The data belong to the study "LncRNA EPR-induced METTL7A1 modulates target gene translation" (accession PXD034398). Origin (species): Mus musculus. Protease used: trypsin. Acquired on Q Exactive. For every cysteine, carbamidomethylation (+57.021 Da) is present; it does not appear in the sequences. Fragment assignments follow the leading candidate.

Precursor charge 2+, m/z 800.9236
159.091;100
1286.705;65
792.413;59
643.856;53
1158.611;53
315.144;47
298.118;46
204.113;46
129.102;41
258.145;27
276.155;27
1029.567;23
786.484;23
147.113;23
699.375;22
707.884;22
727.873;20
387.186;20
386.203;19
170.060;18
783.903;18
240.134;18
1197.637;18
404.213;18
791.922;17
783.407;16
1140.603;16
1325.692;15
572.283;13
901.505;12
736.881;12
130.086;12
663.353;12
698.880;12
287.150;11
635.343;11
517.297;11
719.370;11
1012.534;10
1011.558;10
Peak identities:
| m/z | ion |
|---|---|
| 129.102 | y1-H2O |
| 130.086 | y1-NH3 |
| 147.113 | y1 |
| 159.091 | imm W |
| 258.145 | y2-H2O |
| 276.155 | y2 |
| 287.150 | a2 |
| 298.118 | b2-NH3 |
| 315.144 | b2 |
| 386.203 | y3-H2O |
| 387.186 | y3-NH3 |
| 404.213 | y3 |
| 517.297 | y4 |
| 572.283 | b4 |
| 635.343 | y10-NH3++ |
| 643.856 | y10++ |
| 663.353 | b10++ |
| 698.880 | y11-H2O++ |
| 699.375 | y11-NH3++ |
| 707.884 | y11++ |
| 727.873 | b11++ |
| 786.484 | y6 |
| 791.922 | parent-H2O++ |
| 792.413 | parent-NH3++ |
| 901.505 | y7 |
| 1011.558 | y8-H2O |
| 1012.534 | y8-NH3 |
| 1029.567 | y8 |
| 1140.603 | y9-H2O |
| 1158.611 | y9 |
| 1197.637 | b9 |
| 1286.705 | y10 |
| 1325.692 | b10 |
Putative peptide: WQKEQDRLLQEK
How sure: almost certain, 99%
Modifications: none
Formula: C70H113N21O22
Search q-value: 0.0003
From protein: LIM domain only 7 (Lmo7, A0AAQ4VMW3)
Position in protein: 1245-1256
Organism: Mus musculus
Measured neutral mass: 1599.833 Da
Order not fixed by the main ion series: R7-L8